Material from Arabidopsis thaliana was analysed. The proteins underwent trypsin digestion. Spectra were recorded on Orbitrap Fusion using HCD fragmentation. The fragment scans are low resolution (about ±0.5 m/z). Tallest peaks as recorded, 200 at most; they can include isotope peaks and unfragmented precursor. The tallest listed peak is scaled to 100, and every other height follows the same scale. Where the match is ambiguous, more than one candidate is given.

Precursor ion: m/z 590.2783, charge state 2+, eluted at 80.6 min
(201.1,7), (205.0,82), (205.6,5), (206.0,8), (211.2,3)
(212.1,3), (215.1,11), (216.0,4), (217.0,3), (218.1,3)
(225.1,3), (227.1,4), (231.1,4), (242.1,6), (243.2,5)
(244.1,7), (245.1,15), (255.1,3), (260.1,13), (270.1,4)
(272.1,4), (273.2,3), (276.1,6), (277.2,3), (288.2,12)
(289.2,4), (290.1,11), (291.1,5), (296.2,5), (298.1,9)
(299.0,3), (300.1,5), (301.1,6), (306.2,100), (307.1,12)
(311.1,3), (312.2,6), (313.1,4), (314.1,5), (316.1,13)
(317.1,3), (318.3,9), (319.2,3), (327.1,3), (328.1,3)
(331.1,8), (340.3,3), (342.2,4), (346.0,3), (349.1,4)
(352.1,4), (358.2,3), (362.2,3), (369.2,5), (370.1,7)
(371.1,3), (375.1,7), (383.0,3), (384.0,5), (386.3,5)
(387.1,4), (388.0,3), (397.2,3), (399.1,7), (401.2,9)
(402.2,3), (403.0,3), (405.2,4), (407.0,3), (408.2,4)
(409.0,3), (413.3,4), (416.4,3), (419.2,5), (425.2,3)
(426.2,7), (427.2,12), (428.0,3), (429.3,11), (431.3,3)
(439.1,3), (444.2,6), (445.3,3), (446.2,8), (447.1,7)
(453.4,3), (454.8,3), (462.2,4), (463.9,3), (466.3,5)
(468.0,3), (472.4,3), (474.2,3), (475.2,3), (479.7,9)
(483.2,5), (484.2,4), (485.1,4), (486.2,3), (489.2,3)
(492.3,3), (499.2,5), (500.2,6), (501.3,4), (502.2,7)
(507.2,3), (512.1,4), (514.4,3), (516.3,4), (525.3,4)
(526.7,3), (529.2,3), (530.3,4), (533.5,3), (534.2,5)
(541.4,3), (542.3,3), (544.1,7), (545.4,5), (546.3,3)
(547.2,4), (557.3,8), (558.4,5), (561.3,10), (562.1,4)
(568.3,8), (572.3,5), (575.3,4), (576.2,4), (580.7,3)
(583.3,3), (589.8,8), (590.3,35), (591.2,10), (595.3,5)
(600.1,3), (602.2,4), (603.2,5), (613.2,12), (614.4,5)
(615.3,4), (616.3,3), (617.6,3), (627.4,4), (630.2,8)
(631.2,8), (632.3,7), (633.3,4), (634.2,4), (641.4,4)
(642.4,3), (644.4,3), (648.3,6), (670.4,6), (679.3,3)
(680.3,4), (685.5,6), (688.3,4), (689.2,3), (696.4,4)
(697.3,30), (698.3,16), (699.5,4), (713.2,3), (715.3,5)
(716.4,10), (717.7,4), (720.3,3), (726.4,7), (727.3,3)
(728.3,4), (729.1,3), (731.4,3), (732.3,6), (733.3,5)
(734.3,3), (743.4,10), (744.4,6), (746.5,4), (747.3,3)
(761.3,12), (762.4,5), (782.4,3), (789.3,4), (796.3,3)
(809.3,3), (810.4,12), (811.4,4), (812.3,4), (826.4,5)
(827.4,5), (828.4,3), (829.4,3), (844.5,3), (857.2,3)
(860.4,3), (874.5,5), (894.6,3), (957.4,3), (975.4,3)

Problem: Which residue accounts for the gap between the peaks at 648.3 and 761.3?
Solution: Spacing 113.0 -> leucine or isoleucine (L/I), residue mass 113.1.

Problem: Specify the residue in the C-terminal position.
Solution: It is tryptophan (W).

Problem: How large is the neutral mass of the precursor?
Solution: 1178.542 Da, obtained as 2 × (m/z − 1.00728).

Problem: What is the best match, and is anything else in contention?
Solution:
#1 WMQDSLITW | 99%

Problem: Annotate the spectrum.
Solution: y1 = 205.0 | y2-H2O = 288.2 | a2 = 290.1 | y2 = 306.2 | b2 = 318.3 | y3-H2O = 401.2 | y3-H2O isotope = 402.2 | b3-NH3 = 429.3 | b3 = 446.2 | b4 = 561.3 | b5-H2O = 630.2 | b5 = 648.3 | y6-H2O = 716.4 | b6-H2O = 743.4 | b6 = 761.3 | b6 isotope = 762.4 | b7 = 874.5

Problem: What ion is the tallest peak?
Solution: m/z 306.2: y2, the last 2 residues (TW), charge 1+.

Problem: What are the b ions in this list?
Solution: b2, b3, b4, b5, b6 and b7.

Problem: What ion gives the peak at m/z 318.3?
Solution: The peak at m/z 318.3 comes from b2, that is, the first 2 residues (WM), charge 1+.